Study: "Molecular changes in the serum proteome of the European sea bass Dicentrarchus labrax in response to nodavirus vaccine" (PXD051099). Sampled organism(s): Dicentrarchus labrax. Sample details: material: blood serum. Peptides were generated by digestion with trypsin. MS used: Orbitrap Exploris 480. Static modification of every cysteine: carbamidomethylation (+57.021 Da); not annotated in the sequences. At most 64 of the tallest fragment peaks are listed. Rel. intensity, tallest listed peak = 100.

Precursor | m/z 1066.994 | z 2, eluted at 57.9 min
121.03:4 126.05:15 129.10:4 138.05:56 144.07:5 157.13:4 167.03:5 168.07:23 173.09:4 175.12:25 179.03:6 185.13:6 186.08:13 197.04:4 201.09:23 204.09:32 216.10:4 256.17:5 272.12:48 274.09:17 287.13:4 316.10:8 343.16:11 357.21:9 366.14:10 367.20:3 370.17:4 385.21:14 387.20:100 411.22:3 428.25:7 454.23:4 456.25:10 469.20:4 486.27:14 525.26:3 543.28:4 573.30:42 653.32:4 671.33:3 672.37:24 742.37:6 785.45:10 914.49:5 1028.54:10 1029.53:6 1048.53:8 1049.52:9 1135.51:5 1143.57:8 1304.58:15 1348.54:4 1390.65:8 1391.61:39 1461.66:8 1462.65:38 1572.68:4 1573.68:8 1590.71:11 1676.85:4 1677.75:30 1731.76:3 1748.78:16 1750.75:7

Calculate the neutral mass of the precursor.
2131.973 Da, obtained as 2 × (m/z − 1.00728).

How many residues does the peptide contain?
Its length is 20 residues.

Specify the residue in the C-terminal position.
The residue is arginine (R).

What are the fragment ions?
175.12 (y1 +R) | 387.20 (y3 +PD) | 486.27 (y4 +V) | 573.30 (y5 +S) | 672.37 (y6 +V) | 785.45 (y7 +I) | 914.49 (y8 +E) | 1029.53 (y9 +N(deam)) | 1304.58 (y11 +CD) | 1391.61 (y12 +S) | 1462.65 (y13 +A) | 1590.71 (y14 +Q) | 1677.75 (y15 +S) | 1748.78 (y16 +A) | 201.09 (b2 +AE) | 272.12 (b3 +A) | 385.21 (b4 +L) | 456.25 (b5 +A) | 543.28 (b6 +S) | 671.33 (b7 +Q) | 742.37 (b8 +A) | 1348.54 (b13) | 370.17 (y3-NH3) | 1572.68 (y14-H2O) | 1573.68 (y14-NH3) | 1731.76 (y16-NH3) | 367.20 (b4-H2O) | 525.26 (b6-H2O) | 653.32 (b7-H2O) | 173.09 (a2) | 357.21 (a4) | 428.25 (a5) | 157.13 (internal AL-CO) | 185.13 (internal AL) | 216.10 (internal SQ) | 256.17 (internal ALA) | 287.13 (internal ASQ)

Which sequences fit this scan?
AEALASQASCDN(deam)EIVSVPDR
Confidence: probable